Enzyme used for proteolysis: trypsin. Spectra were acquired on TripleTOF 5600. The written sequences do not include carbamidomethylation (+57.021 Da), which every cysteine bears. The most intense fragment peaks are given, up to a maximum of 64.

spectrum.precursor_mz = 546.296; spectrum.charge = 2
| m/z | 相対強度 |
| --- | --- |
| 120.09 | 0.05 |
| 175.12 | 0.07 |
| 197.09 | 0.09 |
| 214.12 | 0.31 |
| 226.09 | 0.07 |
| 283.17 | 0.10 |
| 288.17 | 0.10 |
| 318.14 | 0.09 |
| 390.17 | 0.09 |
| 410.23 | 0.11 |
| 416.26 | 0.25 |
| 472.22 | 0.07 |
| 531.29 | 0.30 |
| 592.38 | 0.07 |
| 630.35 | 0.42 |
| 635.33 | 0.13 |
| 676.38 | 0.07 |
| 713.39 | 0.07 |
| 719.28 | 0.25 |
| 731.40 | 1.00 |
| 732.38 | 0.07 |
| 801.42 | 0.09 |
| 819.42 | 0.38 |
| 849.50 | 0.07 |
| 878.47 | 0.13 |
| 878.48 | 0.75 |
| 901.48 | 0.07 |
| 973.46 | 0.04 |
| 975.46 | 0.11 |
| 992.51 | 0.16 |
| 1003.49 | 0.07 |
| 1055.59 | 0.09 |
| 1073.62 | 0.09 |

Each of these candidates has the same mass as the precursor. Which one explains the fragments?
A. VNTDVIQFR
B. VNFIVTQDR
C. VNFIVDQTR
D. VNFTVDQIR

D fits best.

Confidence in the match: 0.99
Explained peaks: 175.12 (y1) | 214.12 (b2) | 416.26 (y3) | 531.29 (y4) | 630.35 (y5) | 713.39 (y6-H2O) | 731.40 (y6) | 878.47 (y7) | 992.51 (y8)